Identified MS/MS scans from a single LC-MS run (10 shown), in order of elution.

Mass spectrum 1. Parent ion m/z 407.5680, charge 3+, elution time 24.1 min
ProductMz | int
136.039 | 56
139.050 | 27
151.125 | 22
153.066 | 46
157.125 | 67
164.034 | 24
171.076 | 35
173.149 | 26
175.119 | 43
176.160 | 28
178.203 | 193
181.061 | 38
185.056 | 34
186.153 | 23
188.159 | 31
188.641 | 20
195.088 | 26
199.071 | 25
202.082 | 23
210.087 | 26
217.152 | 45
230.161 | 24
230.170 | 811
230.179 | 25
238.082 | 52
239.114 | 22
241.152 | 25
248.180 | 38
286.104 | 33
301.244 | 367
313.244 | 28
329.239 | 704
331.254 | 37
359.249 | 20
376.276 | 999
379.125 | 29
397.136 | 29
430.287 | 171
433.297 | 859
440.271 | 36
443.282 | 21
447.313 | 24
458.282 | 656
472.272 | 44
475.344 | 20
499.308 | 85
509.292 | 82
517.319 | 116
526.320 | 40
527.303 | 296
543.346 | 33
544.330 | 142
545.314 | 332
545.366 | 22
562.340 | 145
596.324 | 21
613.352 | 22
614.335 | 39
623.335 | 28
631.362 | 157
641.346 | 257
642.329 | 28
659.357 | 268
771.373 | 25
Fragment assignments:
- 188.641: y1^2+
- 202.082: internal-SN
- 217.152: y2^2+
- 230.170: cleaved tag
- 301.244: a1
- 329.239: b1
- 359.249: y1-NH3
- 376.276: y1
- 430.287: a2
- 433.297: y2
- 440.271: b2-H2O
- 458.282: b2
- 517.319: a3
- 527.303: b3-H2O
- 544.330: y3-H2O
- 545.314: b3
- 562.340: y3
- 631.362: a4
- 641.346: b4-H2O
- 642.329: b4-NH3
- 659.357: b4
- 771.373: b5-NH3
Peptide call: (+229.16)-VESNEGK(+229.16)
Reliability: 98%
Competing matches: none close
Matched intensity: 80%

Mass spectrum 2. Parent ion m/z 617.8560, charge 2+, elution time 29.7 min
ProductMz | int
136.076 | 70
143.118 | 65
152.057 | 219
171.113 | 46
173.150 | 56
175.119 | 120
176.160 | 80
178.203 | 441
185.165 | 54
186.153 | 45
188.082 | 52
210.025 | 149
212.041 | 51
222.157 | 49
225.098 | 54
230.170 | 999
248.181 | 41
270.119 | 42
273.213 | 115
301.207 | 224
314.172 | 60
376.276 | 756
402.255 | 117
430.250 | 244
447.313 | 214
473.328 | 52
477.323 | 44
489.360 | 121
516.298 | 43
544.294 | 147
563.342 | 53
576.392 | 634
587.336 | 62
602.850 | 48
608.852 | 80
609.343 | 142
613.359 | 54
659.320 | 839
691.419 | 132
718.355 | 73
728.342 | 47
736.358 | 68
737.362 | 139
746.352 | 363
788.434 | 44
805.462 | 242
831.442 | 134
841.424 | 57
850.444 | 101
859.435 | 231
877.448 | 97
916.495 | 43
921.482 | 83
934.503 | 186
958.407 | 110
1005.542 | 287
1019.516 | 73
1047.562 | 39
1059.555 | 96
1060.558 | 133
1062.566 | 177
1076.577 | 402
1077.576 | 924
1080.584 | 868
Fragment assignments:
- 230.170: cleaved tag
- 273.213: a1
- 301.207: b1
- 376.276: y1
- 402.255: a2
- 430.250: b2
- 489.360: y2
- 516.298: a3
- 544.294: b3
- 576.392: y3
- 608.852: prec-H2O^2+
- 609.343: prec-NH3^2+
- 659.320: b4
- 691.419: y4
- 718.355: a5
- 728.342: b5-H2O
- 746.352: b5
- 788.434: y5-NH3
- 805.462: y5
- 831.442: a6
- 841.424: b6-H2O
- 859.435: b6
- 916.495: y6-H2O
- 934.503: y6
Peptide call: (+229.16)-AENDSIK(+229.16)
Reliability: 99%
Competing matches: none close
Matched intensity: 51%

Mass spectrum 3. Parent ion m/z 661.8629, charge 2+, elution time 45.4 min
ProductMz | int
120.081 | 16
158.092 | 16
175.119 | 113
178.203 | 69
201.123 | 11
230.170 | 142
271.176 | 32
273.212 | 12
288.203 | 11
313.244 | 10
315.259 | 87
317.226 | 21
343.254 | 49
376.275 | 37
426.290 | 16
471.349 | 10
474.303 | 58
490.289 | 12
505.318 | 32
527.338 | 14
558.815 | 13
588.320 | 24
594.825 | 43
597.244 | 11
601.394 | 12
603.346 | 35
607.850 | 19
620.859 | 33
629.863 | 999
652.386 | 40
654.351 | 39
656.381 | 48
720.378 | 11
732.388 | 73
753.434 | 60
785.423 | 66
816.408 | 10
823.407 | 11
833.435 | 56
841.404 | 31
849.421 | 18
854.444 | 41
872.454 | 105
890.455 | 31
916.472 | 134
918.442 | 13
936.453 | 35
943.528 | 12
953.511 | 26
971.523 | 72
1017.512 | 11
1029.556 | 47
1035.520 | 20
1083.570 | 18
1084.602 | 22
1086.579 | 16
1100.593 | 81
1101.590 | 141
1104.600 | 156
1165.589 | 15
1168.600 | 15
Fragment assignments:
- 158.092: y1-NH3
- 175.119: y1
- 230.170: cleaved tag
- 271.176: y2-NH3
- 288.203: y2
- 315.259: a1
- 343.254: b1
- 426.290: b2-CH4SO
- 474.303: y4
- 490.289: b2
- 527.338: b3-CH4SO
- 603.346: y5
- 629.863: prec-CH4SO^2+
- 656.381: b4-CH4SO
- 720.378: b4
- 732.388: y6
- 785.423: b5-CH4SO
- 816.408: y7-NH3
- 833.435: y7
- 849.421: b5
- 872.454: b6-CH4SO
- 916.472: y8-CH4SO
- 918.442: b6-H2O
- 936.453: b6
- 971.523: b7-CH4SO
- 1017.512: b7-H2O
- 1035.520: b7
- 1084.602: b8-CH4SO
Peptide call: (+229.16)-LM(+15.99)TEESVIR
Reliability: 99%
Competing matches: none close
Matched intensity: 66%

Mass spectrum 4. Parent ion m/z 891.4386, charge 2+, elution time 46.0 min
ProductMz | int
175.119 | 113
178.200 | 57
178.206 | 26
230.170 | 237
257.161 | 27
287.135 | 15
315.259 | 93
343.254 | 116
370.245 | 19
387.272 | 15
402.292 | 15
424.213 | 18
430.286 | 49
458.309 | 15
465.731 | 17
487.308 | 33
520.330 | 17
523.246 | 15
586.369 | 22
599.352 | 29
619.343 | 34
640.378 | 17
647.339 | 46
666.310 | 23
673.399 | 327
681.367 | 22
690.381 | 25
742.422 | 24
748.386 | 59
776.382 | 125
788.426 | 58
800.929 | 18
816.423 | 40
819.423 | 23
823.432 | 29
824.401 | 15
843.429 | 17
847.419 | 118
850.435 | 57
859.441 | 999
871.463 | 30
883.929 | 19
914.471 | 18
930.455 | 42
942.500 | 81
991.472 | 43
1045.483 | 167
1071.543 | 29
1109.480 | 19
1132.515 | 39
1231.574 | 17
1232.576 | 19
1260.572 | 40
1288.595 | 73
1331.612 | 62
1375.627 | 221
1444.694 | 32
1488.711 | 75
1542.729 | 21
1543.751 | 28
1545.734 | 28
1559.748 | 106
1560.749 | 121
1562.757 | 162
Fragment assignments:
- 175.119: y1
- 230.170: cleaved tag
- 257.161: y2-NH3
- 287.135: internal-SQA
- 315.259: a1
- 343.254: b1
- 370.245: y3-NH3
- 387.272: y3
- 402.292: a2
- 430.286: b2
- 458.309: y4
- 487.308: b3
- 586.369: y5
- 619.343: a4
- 647.339: b4
- 673.399: y6
- 748.386: a5
- 776.382: b5
- 788.426: y7
- 819.423: a6
- 847.419: b6
- 859.441: prec-CH4SO^2+
- 871.463: y8-CH4SO
- 930.455: b7-CH4SO
- 942.500: y9-CH4SO
- 1045.483: b8-CH4SO
- 1071.543: y10-CH4SO
- 1109.480: b8
- 1132.515: b9-CH4SO
- 1231.574: y11-CH4SO
- 1232.576: y11-CH4SO M+1
- 1260.572: b10-CH4SO
- 1288.595: y12-CH4SO
- 1331.612: b11-CH4SO
- 1375.627: y13-CH4SO
- 1444.694: b12-CH4SO
Peptide call: (+229.16)-LSGC(+57.02)EAM(+15.99)DSQALVR
Reliability: 99%
Competing matches: none close
Matched intensity: 76%

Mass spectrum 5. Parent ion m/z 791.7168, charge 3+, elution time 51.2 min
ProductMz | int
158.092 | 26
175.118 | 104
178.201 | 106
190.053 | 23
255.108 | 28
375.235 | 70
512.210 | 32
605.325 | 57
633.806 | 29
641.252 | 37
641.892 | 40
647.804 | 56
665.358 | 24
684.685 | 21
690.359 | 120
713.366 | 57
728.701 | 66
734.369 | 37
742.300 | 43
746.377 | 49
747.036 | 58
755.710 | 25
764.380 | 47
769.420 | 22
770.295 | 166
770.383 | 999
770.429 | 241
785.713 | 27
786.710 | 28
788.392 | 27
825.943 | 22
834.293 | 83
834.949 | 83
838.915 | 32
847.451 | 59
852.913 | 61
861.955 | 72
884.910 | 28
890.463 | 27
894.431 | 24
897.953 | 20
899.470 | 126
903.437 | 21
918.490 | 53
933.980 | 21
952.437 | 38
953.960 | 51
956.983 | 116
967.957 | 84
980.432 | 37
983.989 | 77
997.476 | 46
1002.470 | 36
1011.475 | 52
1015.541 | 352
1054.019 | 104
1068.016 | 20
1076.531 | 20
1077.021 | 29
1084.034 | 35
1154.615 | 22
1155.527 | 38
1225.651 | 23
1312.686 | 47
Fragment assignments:
- 158.092: y1-NH3
- 175.118: y1
- 190.053: b1
- 375.235: y3
- 512.210: b4-CH4SO
- 605.325: y5
- 641.252: b5-CH4SO
- 665.358: y12^2+
- 690.359: y18^3+
- 728.701: y19^3+
- 734.369: y6
- 770.295: b6-CH4SO
- 770.383: prec-CH4SO^3+
- 770.429: y14^2+
- 785.713: prec-H2O^3+
- 825.943: y15-H2O^2+
- 834.293: b6
- 834.949: y15^2+
- 847.451: y7
- 884.910: b15^2+
- 890.463: y16-H2O^2+
- 899.470: y16^2+
- 918.490: y8
- 956.983: y17^2+
- 980.432: b8-CH4SO
- 1015.541: y9
- 1084.034: y19-NH3^2+
- 1154.615: y10-NH3
- 1225.651: y11-NH3
- 1312.686: y12-NH3
Peptide call: (+42.01)-M(+15.99)DRDEEPLSARPALETESLR
Reliability: 99%
Competing matches: none close
Matched intensity: 68%

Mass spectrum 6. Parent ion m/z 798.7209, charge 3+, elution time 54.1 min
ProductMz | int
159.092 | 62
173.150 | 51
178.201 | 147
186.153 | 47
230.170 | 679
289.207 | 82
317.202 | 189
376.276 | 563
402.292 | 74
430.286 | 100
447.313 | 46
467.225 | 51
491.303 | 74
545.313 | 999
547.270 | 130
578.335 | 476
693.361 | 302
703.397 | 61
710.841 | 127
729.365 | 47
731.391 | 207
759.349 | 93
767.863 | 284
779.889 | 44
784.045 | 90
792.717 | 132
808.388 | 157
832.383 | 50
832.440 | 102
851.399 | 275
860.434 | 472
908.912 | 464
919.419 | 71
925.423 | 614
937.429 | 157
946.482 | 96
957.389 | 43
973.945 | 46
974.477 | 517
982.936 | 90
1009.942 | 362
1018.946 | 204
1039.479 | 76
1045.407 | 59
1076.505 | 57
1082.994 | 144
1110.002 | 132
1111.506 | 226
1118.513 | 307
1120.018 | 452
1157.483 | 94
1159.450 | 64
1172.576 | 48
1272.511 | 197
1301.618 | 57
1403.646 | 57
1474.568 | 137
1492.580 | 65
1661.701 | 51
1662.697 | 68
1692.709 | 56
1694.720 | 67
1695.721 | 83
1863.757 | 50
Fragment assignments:
- 159.092: imm W
- 230.170: cleaved tag
- 289.207: a1
- 317.202: b1
- 376.276: y1
- 402.292: a2
- 430.286: b2
- 491.303: y2
- 545.313: b3
- 547.270: y7^2+
- 578.335: y3
- 693.361: y4
- 703.397: a4
- 710.841: y10^2+
- 729.365: b10^2+
- 731.391: b4
- 759.349: y11-NH3^2+
- 767.863: y11^2+
- 792.717: prec-H2O^3+
- 808.388: y5
- 832.383: y12^2+
- 832.440: a5
- 851.399: b12^2+
- 860.434: b5
- 908.912: b13^2+
- 919.419: y6-H2O
- 925.423: y13^2+
- 937.429: y6
- 946.482: a6
- 974.477: b6
- 982.936: y14^2+
- 1009.942: b15^2+
- 1039.479: y15^2+
- 1076.505: y7-NH3
- 1172.576: b8
- 1301.618: b9
- 1403.646: y10-NH3
Peptide call: (+229.16)-SLDWENPTEREDDSDK(+229.16)
Reliability: 99%
Competing matches: none close
Matched intensity: 74%

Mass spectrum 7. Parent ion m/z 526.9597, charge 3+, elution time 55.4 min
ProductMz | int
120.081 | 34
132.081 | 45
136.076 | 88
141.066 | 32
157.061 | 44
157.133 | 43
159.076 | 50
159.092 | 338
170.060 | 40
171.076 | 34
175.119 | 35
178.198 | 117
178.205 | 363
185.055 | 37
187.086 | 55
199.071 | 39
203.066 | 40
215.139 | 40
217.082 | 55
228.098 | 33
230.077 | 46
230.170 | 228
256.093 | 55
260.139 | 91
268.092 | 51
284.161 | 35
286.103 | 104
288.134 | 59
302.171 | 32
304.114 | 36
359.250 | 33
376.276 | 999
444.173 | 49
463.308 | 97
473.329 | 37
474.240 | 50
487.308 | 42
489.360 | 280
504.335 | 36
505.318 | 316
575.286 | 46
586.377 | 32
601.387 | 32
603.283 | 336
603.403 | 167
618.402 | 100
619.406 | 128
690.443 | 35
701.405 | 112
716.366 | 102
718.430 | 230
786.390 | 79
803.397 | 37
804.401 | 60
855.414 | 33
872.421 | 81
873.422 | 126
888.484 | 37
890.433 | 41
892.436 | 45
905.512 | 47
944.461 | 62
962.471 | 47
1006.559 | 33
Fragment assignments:
- 230.170: cleaved tag
- 359.250: y1-NH3
- 376.276: y1
- 474.240: b2
- 487.308: y2-H2O
- 505.318: y2
- 575.286: a3
- 603.283: b3
- 618.402: y3
- 716.366: b4
- 803.397: b5
- 872.421: b6-H2O
- 890.433: b6
Peptide call: (+229.16)-DEELSSALEK(+229.16)
Reliability: 99%
Competing matches: none close
Matched intensity: 38%

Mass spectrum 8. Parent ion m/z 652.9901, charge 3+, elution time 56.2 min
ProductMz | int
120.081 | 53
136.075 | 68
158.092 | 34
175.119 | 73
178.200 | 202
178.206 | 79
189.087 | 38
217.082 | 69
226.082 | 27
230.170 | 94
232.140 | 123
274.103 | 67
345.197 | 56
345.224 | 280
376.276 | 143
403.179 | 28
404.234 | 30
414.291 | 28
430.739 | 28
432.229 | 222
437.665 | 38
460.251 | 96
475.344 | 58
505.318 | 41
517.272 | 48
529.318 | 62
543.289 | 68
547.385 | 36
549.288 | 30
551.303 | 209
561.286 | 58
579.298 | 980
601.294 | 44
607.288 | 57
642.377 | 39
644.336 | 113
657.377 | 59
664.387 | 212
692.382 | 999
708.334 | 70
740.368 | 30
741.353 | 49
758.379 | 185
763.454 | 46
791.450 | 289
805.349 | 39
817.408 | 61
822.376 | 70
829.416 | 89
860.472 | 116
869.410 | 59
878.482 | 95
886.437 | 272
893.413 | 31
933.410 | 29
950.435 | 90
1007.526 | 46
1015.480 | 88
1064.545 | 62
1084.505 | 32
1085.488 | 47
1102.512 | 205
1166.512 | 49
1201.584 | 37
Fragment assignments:
- 120.081: imm F
- 158.092: y1-NH3
- 175.119: y1
- 189.087: internal-SE-CO
- 217.082: internal-SE
- 230.170: cleaved tag
- 232.140: y2
- 274.103: internal-SEG
- 345.197: b1
- 345.224: y3
- 403.179: y7-NH3^2+
- 404.234: a2
- 432.229: b2
- 460.251: y4
- 543.289: y5-CH4SO
- 551.303: a3
- 561.286: b3-H2O
- 579.298: b3
- 607.288: y5
- 644.336: y6-CH4SO
- 664.387: a4
- 692.382: b4
- 708.334: y6
- 758.379: y7-CH4SO
- 763.454: a5
- 791.450: b5
- 805.349: y7-NH3
- 822.376: y7
- 829.416: y8-CH4SO
- 860.472: b6-H2O
- 878.482: b6
- 886.437: y9-CH4SO
- 893.413: y8
- 933.410: y9-NH3
- 950.435: y9
- 1007.526: b7
- 1015.480: y10-CH4SO
- 1064.545: b8
- 1102.512: y11-CH4SO
- 1166.512: y11
- 1201.584: y12-CH4SO
Peptide call: (+229.16)-DSFIVSEGANTM(+15.99)DIGR
Reliability: 99%
Competing matches: none close
Matched intensity: 82%

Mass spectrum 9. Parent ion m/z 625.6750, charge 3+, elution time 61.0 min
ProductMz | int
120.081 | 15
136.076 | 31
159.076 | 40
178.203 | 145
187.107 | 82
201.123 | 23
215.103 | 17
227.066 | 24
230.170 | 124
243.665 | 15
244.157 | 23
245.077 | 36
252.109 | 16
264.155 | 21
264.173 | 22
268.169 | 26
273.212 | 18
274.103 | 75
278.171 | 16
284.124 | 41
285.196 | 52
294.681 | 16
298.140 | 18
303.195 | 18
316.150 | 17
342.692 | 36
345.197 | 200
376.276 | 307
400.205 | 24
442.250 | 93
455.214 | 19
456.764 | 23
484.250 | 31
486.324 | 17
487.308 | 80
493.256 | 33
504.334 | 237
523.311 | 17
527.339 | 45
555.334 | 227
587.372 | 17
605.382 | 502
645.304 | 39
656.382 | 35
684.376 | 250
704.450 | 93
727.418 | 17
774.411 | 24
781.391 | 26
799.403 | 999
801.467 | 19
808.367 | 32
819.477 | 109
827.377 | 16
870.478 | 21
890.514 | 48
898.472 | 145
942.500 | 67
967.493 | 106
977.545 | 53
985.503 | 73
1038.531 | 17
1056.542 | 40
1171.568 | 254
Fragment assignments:
- 159.076: internal-SA
- 187.107: internal-VS
- 201.123: internal-VT
- 215.103: internal-DV
- 227.066: internal-ED-H2O
- 230.170: cleaved tag
- 244.157: y2-NH3^2+
- 245.077: internal-ED
- 274.103: internal-SAD
- 294.681: y3-NH3^2+
- 298.140: internal-DVT-H2O
- 303.195: y3^2+
- 316.150: internal-DVT
- 345.197: b1
- 376.276: y1
- 442.250: b2
- 455.214: internal-PLED
- 486.324: y2-H2O
- 487.308: y2-NH3
- 504.334: y2
- 527.339: a3
- 555.334: b3
- 587.372: y3-H2O
- 605.382: y3
- 656.382: a4
- 684.376: b4
- 704.450: y4
- 781.391: b5-H2O
- 799.403: b5
- 801.467: y5-H2O
- 819.477: y5
- 870.478: a6
- 890.514: y6
- 898.472: b6
- 967.493: b7-H2O
- 977.545: y7
- 985.503: b7
- 1038.531: b8-H2O
- 1056.542: b8
- 1171.568: b9
Peptide call: (+229.16)-DPLEDVSADVTQK(+229.16)
Reliability: 99%
Competing matches: none close
Matched intensity: 85%

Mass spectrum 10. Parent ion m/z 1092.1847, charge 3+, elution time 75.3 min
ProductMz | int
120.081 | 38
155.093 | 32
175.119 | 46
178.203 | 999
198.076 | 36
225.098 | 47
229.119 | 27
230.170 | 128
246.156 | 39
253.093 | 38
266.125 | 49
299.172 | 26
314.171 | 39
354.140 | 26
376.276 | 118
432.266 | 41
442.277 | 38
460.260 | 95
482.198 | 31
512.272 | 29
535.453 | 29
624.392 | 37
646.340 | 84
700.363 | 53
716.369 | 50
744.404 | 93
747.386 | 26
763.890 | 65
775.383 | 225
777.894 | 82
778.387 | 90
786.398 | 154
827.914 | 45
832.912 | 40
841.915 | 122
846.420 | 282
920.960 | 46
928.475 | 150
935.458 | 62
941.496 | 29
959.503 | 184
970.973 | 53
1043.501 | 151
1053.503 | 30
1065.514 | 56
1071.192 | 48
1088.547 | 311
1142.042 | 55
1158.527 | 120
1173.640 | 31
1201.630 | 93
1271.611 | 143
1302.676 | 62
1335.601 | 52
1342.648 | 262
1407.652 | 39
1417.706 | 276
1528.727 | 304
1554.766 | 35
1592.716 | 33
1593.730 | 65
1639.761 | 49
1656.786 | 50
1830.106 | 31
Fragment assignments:
- 175.119: y1
- 230.170: cleaved tag
- 246.156: y2
- 314.171: internal-EAL
- 354.140: internal-TDH
- 432.266: a2
- 442.277: y4-CH4SO
- 460.260: b2
- 482.198: internal-TDHQ
- 646.340: b3
- 700.363: y6-CH4SO
- 747.386: a4
- 775.383: b4
- 832.912: b12-H2O^2+
- 841.915: b12^2+
- 846.420: b5
- 928.475: y8-CH4SO
- 941.496: b6-H2O
- 959.503: b6
- 1043.501: y9-CH4SO
- 1088.547: b7
- 1142.042: b17^2+
- 1158.527: y19^2+
- 1173.640: a8
- 1201.630: b8
- 1271.611: y11-CH4SO
- 1302.676: b9
- 1335.601: y11
- 1342.648: y12-CH4SO
- 1417.706: b10
- 1528.727: y13-CH4SO
- 1554.766: b11
- 1592.716: y13
- 1656.786: y14-CH4SO
Peptide call: (+229.16)-TEWEALELTDHQWALDDVEEELM(+15.99)AR
Reliability: 99%
Competing matches: none close
Matched intensity: 59%

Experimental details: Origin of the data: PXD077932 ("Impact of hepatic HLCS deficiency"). Sample origin: Mus musculus. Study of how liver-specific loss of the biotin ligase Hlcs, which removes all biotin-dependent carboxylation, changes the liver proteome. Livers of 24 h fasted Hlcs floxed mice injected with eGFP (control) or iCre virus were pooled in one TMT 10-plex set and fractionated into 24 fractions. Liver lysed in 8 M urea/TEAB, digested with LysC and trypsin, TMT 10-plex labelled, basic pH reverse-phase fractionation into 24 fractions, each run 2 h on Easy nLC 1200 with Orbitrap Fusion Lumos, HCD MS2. Sample conditions: run type: fraction series; material: liver; genotype: Hlcs floxed; time: 24 h fasted; tmt mix: eGFP-injected control and iCre-injected Hlcs liver knockout; fraction: 19. Protease used: trypsin. Spectra were recorded on Orbitrap Fusion Lumos using HCD fragmentation.